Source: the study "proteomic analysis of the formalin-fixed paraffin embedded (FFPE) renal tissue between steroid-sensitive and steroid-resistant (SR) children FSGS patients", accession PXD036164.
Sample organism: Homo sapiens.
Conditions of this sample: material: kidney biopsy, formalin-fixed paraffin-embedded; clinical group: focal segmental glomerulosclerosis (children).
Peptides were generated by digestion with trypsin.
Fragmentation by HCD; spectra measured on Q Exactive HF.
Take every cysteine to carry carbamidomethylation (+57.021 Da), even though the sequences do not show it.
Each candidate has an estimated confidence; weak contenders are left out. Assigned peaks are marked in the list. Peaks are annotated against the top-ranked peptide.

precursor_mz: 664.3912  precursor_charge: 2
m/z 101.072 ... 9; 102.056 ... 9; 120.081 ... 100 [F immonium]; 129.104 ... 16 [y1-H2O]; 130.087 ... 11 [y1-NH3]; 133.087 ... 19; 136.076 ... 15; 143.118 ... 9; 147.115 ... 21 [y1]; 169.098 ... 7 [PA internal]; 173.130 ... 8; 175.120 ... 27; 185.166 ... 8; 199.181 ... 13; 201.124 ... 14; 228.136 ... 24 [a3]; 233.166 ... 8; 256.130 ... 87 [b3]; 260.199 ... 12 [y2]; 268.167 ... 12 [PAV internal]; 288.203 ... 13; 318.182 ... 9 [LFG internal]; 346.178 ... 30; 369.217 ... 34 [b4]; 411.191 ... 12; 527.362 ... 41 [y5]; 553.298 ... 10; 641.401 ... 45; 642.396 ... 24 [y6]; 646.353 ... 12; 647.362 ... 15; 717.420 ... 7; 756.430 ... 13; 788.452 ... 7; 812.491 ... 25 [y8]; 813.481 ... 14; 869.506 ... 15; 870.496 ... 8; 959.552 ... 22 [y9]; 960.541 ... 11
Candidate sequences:
1. (+27.99)-GAVLFGLDPAVIK - more likely than not
Observed mass: 1326.768 Da